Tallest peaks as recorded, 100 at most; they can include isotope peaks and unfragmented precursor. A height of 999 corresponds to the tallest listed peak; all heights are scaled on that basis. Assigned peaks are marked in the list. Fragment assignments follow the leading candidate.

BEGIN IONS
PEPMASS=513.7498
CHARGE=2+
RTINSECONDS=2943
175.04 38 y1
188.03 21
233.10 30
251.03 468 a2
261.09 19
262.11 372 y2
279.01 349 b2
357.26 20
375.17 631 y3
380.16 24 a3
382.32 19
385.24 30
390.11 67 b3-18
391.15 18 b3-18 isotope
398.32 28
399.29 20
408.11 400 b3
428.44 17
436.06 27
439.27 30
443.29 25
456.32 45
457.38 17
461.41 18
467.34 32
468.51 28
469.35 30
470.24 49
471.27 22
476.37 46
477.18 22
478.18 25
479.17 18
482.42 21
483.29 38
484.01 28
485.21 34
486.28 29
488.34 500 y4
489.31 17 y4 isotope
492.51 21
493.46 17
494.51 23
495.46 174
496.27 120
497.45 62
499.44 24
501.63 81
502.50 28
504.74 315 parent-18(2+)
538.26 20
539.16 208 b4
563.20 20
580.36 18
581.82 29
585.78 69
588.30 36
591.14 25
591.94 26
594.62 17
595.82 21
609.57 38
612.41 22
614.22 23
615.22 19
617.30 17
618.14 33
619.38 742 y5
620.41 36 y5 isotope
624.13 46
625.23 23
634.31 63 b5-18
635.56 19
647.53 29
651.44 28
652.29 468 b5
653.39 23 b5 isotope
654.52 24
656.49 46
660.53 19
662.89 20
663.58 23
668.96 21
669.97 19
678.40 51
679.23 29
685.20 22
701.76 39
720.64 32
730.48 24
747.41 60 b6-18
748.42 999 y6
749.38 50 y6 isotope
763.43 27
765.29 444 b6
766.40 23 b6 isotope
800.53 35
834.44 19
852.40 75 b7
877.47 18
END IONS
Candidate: DYEMLLSR
ID confidence: 0.99
Calculated monoisotopic mass: 1025.4852 Da | Precursor error: -0.1 ppm | Matched intensity: 73% | Cleavages seen: 6 of 7 | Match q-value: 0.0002 | Residues the ladder does not order: D1-Y2

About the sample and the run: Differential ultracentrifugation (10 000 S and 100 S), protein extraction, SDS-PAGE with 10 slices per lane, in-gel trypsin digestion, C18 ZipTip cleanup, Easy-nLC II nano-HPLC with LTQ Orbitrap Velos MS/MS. Sample details: run type: fraction series; organism: Methanosaeta and Candidatus Velamenicoccus archaeovorus (enrichment culture); material: cells; medium: methanogenic medium with limonene as carbon source; extract: 10 000 S pellet (10kS cells); fraction: gel slice 04. The enzyme used for digestion was trypsin. Spectra were recorded on LTQ Orbitrap Velos using CID fragmentation. Fragment tolerance: 0.5 m/z.